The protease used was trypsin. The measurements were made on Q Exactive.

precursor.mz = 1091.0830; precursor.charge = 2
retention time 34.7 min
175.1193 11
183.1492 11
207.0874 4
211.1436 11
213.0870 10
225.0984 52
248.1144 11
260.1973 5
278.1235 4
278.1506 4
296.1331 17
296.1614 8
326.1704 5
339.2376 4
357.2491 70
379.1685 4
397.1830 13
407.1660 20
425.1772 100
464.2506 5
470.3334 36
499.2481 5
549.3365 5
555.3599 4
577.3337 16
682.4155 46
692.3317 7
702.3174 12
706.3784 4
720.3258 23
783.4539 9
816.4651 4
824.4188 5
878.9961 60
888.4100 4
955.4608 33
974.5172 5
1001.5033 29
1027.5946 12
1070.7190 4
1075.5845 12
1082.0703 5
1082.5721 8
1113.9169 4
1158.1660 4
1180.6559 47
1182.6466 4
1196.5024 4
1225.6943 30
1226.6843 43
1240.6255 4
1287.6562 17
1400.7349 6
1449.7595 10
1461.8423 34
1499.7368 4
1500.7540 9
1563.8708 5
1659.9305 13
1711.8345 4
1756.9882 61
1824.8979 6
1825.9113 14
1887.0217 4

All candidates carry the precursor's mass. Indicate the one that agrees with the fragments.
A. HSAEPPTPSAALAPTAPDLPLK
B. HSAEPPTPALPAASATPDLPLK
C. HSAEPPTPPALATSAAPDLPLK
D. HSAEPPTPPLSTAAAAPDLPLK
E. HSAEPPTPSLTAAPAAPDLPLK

HSAEPPTPALPAASATPDLPLK, labeled B.

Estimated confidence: 99%
Interpreted peaks: y2 260.1973 | y3 357.2491 | y4 470.3334 | y6 682.4155 | y7 783.4539 | y12 1180.6559 | y15 1461.8423 | y17 1659.9305 | y18 1756.9882 | y18^2 878.9961 | b2 225.0984 | b3 296.1331 | b4 425.1772 | b7 720.3258 | b9 888.4100 | b10 1001.5033 | b13 1240.6255 | b16 1499.7368 | b18 1711.8345 | b19 1824.8979 | y3-H2O 339.2376 | b2-H2O 207.0874 | b3-H2O 278.1235 | b4-H2O 407.1660 | b7-H2O 702.3174 | a4 397.1830 | a7 692.3317 | prec-H2O^2 1082.0703 | prec-NH3^2 1082.5721 | int. LP-CO 183.1492 | int. LP 211.1436 | int. PD 213.0870 | int. PPT-H2O 278.1506 | int. PPT 296.1614 | int. PDL 326.1704 | int. PPTPA 464.2506 | int. PAASAT 499.2481 | int. PPTPAL 577.3337